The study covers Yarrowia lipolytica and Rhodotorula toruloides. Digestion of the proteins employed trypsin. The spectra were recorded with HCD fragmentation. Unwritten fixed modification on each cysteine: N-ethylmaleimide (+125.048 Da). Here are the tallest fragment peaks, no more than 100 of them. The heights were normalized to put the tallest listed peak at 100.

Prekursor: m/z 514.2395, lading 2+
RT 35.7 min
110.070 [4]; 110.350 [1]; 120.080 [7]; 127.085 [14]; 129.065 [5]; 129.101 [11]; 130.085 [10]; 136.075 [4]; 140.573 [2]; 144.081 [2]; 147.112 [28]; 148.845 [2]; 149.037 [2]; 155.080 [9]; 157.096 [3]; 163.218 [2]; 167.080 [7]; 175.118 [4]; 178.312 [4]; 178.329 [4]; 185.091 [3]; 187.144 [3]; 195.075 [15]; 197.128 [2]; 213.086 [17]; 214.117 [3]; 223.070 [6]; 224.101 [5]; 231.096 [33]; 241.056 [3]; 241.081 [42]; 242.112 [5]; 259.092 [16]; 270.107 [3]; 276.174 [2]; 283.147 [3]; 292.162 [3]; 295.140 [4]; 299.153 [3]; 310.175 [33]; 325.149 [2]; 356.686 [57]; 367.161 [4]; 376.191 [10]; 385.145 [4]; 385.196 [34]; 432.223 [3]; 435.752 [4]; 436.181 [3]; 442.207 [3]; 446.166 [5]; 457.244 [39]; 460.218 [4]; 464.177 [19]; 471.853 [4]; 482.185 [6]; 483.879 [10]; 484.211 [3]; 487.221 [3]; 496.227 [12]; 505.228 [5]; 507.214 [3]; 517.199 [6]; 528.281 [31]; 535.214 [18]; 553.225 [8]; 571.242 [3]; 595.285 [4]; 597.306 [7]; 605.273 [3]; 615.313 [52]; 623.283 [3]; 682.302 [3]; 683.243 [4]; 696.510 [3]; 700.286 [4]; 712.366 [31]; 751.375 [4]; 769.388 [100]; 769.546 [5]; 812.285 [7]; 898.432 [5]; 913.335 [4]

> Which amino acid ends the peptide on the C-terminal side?
Residue: lysine (K).

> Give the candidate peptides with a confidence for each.
1) EEGPSAFYK	firm

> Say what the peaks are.
y7: 769.39
y6²⁺: 356.69
y5: 615.31
b2-H2O: 241.08
y3: 457.24
y7²⁺: 385.20
a2: 231.10
y2: 310.18
y6: 712.37
y4: 528.28
y1: 147.11
b2: 259.09
internal GP-CO: 127.09
y1-H2O: 129.10
y7-H2O²⁺: 376.19
y1-NH3: 130.09
internal GP: 155.08
b6-H2O: 553.23
immonium F: 120.08
y5-H2O: 597.31
internal PS-H2O: 167.08
b5-H2O: 482.19
internal GPS: 242.11
internal GPS-H2O: 224.10
y8: 898.43
y7-H2O: 751.38
immonium Y: 136.08
b7-H2O: 700.29
internal PS: 185.09
internal PS-CO: 157.10
y5-H2O²⁺: 299.15